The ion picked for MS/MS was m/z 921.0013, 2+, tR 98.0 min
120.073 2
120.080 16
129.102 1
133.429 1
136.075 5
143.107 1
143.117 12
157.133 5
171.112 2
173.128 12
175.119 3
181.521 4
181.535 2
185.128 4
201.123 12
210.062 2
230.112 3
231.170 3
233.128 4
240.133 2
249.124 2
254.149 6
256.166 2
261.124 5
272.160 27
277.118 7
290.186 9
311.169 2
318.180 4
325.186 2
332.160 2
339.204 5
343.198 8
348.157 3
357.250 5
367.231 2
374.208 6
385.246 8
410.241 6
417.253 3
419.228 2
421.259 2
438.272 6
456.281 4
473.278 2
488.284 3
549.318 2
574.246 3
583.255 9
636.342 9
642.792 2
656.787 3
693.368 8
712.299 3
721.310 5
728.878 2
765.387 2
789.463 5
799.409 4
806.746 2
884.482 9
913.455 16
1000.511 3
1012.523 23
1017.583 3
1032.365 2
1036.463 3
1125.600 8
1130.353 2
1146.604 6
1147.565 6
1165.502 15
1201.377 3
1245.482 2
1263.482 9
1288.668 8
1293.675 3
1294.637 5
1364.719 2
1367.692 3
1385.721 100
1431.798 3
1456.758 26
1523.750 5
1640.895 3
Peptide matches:
1. TVAIAPYIVNYSGAVFR (99%)
Calculated mass: 1839.9883 Da | Precursor error: -0.1 ppm | Explained intensity: 66% | Backbone bonds with an ion: 13 of 16 | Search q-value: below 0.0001 | Protein's organism: Pisum sativum | Observed mass: 1839.988 Da | Residues whose order the peaks leave open: T1-V2, G13-A14, V15-F16
Peak identities: 175.119 -> y1, 421.259 -> y3, 549.318 -> y5, 636.342 -> y6, 799.409 -> y7, 913.455 -> y8, 1012.523 -> y9, 1125.600 -> y10, 1288.668 -> y11, 1385.721 -> y12, 693.368 -> y12++, 1456.758 -> y13, 728.878 -> y13++, 1640.895 -> y15, 201.123 -> b2, 272.160 -> b3, 385.246 -> b4, 456.281 -> b5, 1367.692 -> y12-H2O, 254.149 -> b3-H2O, 367.231 -> b4-H2O, 438.272 -> b5-H2O, 173.128 -> a2, 357.250 -> a4, 143.117 -> int(VA-CO), 157.133 -> int(AI-CO), 171.112 -> int(VA), 185.128 -> int(AI), 233.128 -> int(PY-CO), 256.166 -> int(AIA), 261.124 -> int(PY), 318.180 -> int(AVF), 332.160 -> int(APY), 374.208 -> int(PYI), 473.278 -> int(PYIV), 120.080 -> immonium F, 136.075 -> immonium Y

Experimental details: organism=Lathyrus oleraceus. Sample details: material: chloroplast membrane fraction; extract: sucrose gradient membrane fraction, in-gel tryptic digest. The sample was digested using trypsin. The instrument in this experiment was Orbitrap Eclipse.